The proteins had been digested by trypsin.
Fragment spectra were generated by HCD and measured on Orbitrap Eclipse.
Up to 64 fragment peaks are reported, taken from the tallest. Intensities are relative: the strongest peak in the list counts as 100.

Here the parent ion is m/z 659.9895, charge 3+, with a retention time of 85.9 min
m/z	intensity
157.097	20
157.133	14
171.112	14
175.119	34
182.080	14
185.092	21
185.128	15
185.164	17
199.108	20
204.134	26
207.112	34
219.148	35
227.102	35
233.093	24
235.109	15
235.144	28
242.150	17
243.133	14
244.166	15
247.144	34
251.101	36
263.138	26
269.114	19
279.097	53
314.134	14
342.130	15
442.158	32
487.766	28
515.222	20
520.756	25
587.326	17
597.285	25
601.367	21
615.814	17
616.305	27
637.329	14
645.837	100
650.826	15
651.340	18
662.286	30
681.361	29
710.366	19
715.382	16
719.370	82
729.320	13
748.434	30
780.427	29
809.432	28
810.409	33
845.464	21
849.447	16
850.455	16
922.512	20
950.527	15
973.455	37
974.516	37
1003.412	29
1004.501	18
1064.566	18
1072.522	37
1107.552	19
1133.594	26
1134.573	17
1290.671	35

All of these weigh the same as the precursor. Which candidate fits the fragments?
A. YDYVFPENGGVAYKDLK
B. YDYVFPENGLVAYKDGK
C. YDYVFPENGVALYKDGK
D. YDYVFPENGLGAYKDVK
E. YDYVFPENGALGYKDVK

B, that is, YDYVFPENGLVAYKDGK. Per candidate, the matched b and y ions number 7 for A, 10 for B, 8 for C, 8 for D and 7 for E.

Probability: 99%
Annotation: 645.837: y12^2, 719.370: y13^2, 279.097: b2, 251.101: a2, 1290.671: y12, 442.158: b3, 780.427: y7, 681.361: y6, 204.134: y2, 710.366: y13-H2O^2, 1064.566: y10, 950.527: y9, 637.329: y12-NH3^2